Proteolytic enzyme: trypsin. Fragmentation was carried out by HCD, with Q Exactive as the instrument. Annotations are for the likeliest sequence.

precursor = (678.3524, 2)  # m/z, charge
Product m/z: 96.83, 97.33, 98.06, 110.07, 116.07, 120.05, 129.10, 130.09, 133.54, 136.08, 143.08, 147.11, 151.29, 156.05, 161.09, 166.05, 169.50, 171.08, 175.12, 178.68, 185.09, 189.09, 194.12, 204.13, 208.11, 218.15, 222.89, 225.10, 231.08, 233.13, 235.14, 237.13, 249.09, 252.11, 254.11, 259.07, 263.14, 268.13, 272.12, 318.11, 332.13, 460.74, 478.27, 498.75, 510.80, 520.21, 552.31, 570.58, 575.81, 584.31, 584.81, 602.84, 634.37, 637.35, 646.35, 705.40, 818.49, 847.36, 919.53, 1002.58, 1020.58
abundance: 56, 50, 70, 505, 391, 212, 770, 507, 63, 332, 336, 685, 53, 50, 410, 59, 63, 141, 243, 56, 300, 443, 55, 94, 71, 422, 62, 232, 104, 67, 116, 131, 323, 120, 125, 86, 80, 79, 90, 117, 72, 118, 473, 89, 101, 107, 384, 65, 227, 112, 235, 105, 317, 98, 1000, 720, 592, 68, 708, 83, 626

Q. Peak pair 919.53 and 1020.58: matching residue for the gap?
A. The two peaks differ by 101.05; this matches threonine (T), residue mass 101.05.

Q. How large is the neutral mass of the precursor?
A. The expression (m/z − 1.00728) × 2 evaluates to 1354.690 Da.

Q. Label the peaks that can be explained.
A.
ion	m/z
y1	147.11
y2	218.15
y4	478.27
y5	634.37
y6	705.40
y7	818.49
y8	919.53
y9	1020.58
y9 2+	510.80
y10 2+	584.31
b2	189.09
y1-H2O	129.10
y1-NH3	130.09
y9-H2O	1002.58
y10-CH4SO 2+	552.31
b2-H2O	171.08
b3-CH4SO	272.12
b3-H2O	318.11
b5-H2O	520.21
a2	161.09
p-CH4SO 2+	646.35
internal TM[+15.9949]-H2O	231.08
internal TM[+15.9949]	249.09
Imm-Y	136.08

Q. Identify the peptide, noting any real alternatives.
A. STM[+15.9949]TTIARPYAK
P(correct): 0.99